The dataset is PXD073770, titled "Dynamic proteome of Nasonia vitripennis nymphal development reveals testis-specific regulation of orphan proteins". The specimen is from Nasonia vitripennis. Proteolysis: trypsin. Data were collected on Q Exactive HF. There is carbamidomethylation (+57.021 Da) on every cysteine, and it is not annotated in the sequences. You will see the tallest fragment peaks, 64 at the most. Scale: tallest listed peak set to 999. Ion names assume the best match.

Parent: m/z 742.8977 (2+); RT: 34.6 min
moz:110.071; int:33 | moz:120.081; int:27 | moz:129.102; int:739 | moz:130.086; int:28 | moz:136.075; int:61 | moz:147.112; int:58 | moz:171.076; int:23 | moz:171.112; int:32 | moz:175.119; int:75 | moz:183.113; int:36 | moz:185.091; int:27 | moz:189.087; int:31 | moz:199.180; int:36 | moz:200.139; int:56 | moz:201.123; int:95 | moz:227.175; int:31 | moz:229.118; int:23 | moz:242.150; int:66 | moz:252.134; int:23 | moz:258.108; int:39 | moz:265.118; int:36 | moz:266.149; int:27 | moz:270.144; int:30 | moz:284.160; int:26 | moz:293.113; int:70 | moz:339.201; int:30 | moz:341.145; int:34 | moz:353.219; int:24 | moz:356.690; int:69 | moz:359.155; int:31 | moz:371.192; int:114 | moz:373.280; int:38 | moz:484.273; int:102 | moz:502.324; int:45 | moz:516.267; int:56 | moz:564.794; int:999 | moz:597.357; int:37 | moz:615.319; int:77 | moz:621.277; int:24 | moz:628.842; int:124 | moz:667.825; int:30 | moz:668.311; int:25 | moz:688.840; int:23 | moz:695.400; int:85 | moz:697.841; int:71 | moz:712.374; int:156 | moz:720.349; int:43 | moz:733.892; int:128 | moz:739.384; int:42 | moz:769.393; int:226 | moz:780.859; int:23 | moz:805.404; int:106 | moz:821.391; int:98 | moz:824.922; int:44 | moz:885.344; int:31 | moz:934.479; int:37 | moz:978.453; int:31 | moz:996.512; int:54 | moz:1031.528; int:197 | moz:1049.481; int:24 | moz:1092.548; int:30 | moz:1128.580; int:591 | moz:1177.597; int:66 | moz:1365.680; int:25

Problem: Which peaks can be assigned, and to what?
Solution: {"175.12": "y1", "201.12": "a2", "229.12": "b2", "339.20": "b3-H2O", "516.27": "y9++", "564.79": "y10++", "621.28": "y5", "628.84": "y11++", "720.35": "y6", "733.89": "precursor-H2O++", "821.39": "y7", "934.48": "y8", "1031.53": "y9", "1128.58": "y10"}

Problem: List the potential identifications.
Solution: EVKPPITVCTANR (confidence 99%)